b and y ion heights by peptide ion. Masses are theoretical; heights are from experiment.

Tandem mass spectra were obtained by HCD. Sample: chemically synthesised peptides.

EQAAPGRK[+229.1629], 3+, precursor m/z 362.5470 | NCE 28
[295.203,0.070] <y3^2>
[343.729,1.000] <y4^2>
[376.276,0.160] <y1>
[379.248,0.380] <y5^2>
[414.766,0.900] <y6^2>
[478.796,0.040] <y7^2>

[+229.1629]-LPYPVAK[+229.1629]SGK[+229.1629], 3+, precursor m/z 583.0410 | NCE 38
[343.254,0.740] <b1>
[376.276,0.080] <y1>
[433.297,0.060] <y2>
[439.297,0.050] <y4^2>
[440.307,0.030] <b2>
[474.816,0.100] <y5^2>
[520.329,0.130] <y3>
[524.350,0.030] <y6^2>
[572.876,0.810] <y7^2>
[603.370,0.110] <b3>
[614.397,0.040] <b7^2>
[654.408,0.110] <y8^2>
[657.913,0.010] <b8^2>
[702.934,1.000] <y9^2>
[799.492,0.010] <b5>
[870.529,0.010] <b6>
[877.587,0.030] <y4>
[948.624,0.040] <y5>
[1144.745,0.070] <y7>

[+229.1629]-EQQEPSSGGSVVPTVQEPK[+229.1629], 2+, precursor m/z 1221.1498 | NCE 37
[359.213,0.210] <b1>
[376.276,0.130] <y1>
[473.328,1.000] <y2>
[487.271,0.240] <b2>
[602.371,0.100] <y3>
[615.330,0.310] <b3>
[730.430,0.100] <y4>
[744.373,0.520] <b4>
[829.498,0.050] <y5>
[841.425,0.040] <b5>
[928.457,0.050] <b6>
[930.546,0.020] <y6>
[1015.489,0.050] <b7>
[1027.599,0.260] <y7>
[1072.511,0.030] <b8>
[1126.667,0.030] <y8>
[1129.532,0.050] <b9>
[1216.564,0.150] <b10>
[1315.633,0.120] <b11>
[1414.701,0.110] <b12>
[1697.927,0.010] <y15>

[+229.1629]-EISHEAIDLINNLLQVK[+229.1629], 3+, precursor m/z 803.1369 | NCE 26
[348.698,0.020] <b4^2>
[358.747,0.010] <y4^2>
[376.276,0.500] <y1>
[413.219,0.070] <b5^2>
[448.737,0.210] <b6^2>
[472.297,0.020] <b2>
[475.344,0.400] <y2>
[505.279,0.140] <b7^2>
[529.332,0.020] <y7^2>
[559.329,0.010] <b3>
[562.793,0.860] <b8^2>
[585.874,0.010] <y8^2>
[603.403,0.590] <y3>
[619.335,0.810] <b9^2>
[675.877,0.360] <b10^2>
[696.388,0.030] <b4>
[716.487,0.680] <y4>
[732.898,0.370] <b11^2>
[789.920,0.690] <b12^2>
[825.430,0.050] <b5>
[829.571,0.160] <y5>
[846.462,1.000] <b13^2>
[896.468,0.040] <b6>
[903.004,0.300] <b14^2>
[943.614,0.160] <y6>
[967.033,0.300] <b15^2>
[1009.552,0.060] <b7>
[1016.567,0.180] <b16^2>
[1057.657,0.320] <y7>
[1124.578,0.050] <b8>
[1170.741,0.080] <y8>
[1237.663,0.050] <b9>
[1283.825,0.030] <y9>
[1350.747,0.070] <b10>
[1398.852,0.040] <y10>
[1464.790,0.020] <b11>

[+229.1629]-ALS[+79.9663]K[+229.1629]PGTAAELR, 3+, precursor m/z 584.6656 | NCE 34
[175.119,0.380] <y1>
[288.203,1.000] <y2>
[301.207,0.180] <b1>
[414.291,0.090] <b2>
[469.777,0.060] <b4^2>
[559.320,0.040] <y5>
[586.353,0.260] <y9^2>
[632.857,0.030] <b8^2>
[660.367,0.020] <y6>
[668.376,0.040] <b9^2>
[717.389,0.030] <y7>
[732.897,0.110] <b10^2>
[789.439,0.030] <b11^2>
[814.442,0.240] <y8>

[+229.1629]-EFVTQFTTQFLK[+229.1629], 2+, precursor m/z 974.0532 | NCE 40
[359.213,0.980] <b1>
[376.276,0.730] <y1>
[489.360,0.320] <y2>
[506.281,1.000] <b2>
[605.350,0.630] <b3>
[636.428,0.300] <y3>
[706.397,0.380] <b4>
[764.487,0.160] <y4>
[834.456,0.500] <b5>
[865.534,0.160] <y5>
[966.582,0.160] <y6>
[981.524,0.260] <b6>
[1082.572,0.140] <b7>
[1113.651,0.120] <y7>
[1183.620,0.040] <b8>
[1241.709,0.070] <y8>
[1311.678,0.060] <b9>
[1342.757,0.080] <y9>
[1441.825,0.030] <y10>
[1588.894,0.020] <y11>

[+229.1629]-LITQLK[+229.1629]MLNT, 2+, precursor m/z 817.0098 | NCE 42
[234.108,0.010] <y2>
[343.254,1.000] <b1>
[456.338,0.490] <b2>
[557.386,0.300] <b3>
[578.397,0.540] <b6^2>
[643.917,0.250] <b7^2>
[685.445,0.550] <b4>
[700.459,0.210] <b8^2>
[757.481,0.080] <b9^2>
[798.529,0.330] <b5>
[835.491,0.160] <y5>
[948.575,0.090] <y6>
[1076.634,0.060] <y7>
[1155.786,0.010] <b6>
[1177.681,0.100] <y8>
[1290.765,0.060] <y9>

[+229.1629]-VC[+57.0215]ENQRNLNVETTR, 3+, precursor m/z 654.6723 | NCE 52
[175.119,1.000] <y1>
[276.167,0.160] <y2>
[329.239,0.730] <b1>
[360.188,0.090] <y6^2>
[377.214,0.310] <y3>
[489.269,0.440] <b2>
[506.257,0.130] <y4>
[508.761,0.100] <b6^2>
[565.782,0.110] <b7^2>
[605.325,0.090] <y5>
[618.312,0.220] <b3>
[622.324,0.040] <b8^2>
[679.346,0.090] <b9^2>
[719.368,0.080] <y6>
[732.355,0.140] <b4>
[832.452,0.060] <y7>
[860.413,0.080] <b5>
[946.495,0.040] <y8>

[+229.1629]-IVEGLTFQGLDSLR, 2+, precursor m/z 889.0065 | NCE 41
[175.119,0.540] <y1>
[288.203,0.090] <y2>
[343.254,0.770] <b1>
[375.235,1.000] <y3>
[442.323,0.320] <b2>
[468.251,0.010] <y8^2>
[490.262,0.070] <y4>
[571.365,0.290] <b3>
[603.346,0.020] <y5>
[628.387,0.320] <b4>
[660.367,0.100] <y6>
[741.471,0.280] <b5>
[788.426,0.050] <y7>
[842.518,0.250] <b6>
[935.495,0.090] <y8>
[989.587,0.060] <b7>
[1036.542,0.090] <y9>
[1117.646,0.050] <b8>
[1149.626,0.030] <y10>
[1174.667,0.050] <b9>
[1206.648,0.220] <y11>
[1335.690,0.120] <y12>
[1402.778,0.020] <b11>
[1434.759,0.210] <y13>

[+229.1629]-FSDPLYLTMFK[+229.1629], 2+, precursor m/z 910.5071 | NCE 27
[376.276,0.100] <y1>
[377.239,0.060] <b1>
[464.271,0.050] <b2>
[523.344,0.090] <y2>
[579.298,1.000] <b3>
[654.385,0.060] <y3>
[755.432,0.110] <y4>
[789.434,0.070] <b5>
[868.516,0.070] <y5>
[952.498,0.070] <b6>
[1031.580,0.060] <y6>
[1065.582,0.060] <b7>
[1166.630,0.030] <b8>
[1241.717,0.620] <y8>
[1297.670,0.040] <b9>
[1356.744,0.020] <y9>
[1443.776,0.050] <y10>

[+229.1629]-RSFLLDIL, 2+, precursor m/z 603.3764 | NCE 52
[132.102,0.356] <y1>
[367.232,0.689] <b4^2>
[386.271,0.578] <b1>
[423.774,0.222] <b5^2>
[473.297,0.400] <y4>
[481.287,0.378] <b6^2>
[620.372,1.000] <b3>
[733.449,0.711] <y6>
[846.540,0.200] <b5>

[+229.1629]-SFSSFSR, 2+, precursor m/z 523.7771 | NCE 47
[175.119,1.000] <y1>
[262.151,0.070] <y2>
[317.202,0.230] <b1>
[464.271,0.160] <b2>
[496.251,0.060] <y4>
[551.303,0.280] <b3>
[583.283,0.060] <y5>
[638.335,0.300] <b4>
[730.352,0.050] <y6>
[785.403,0.040] <b5>

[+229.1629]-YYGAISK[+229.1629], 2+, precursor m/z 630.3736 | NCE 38
[376.276,1.000] <y1>
[393.234,0.950] <b1>
[463.308,0.690] <y2>
[556.297,0.370] <b2>
[576.392,0.330] <y3>
[613.318,0.330] <b3>
[647.429,0.130] <y4>
[684.355,0.590] <b4>
[704.450,0.530] <y5>
[797.440,0.270] <b5>
[867.514,0.730] <y6>
[884.472,0.160] <b6>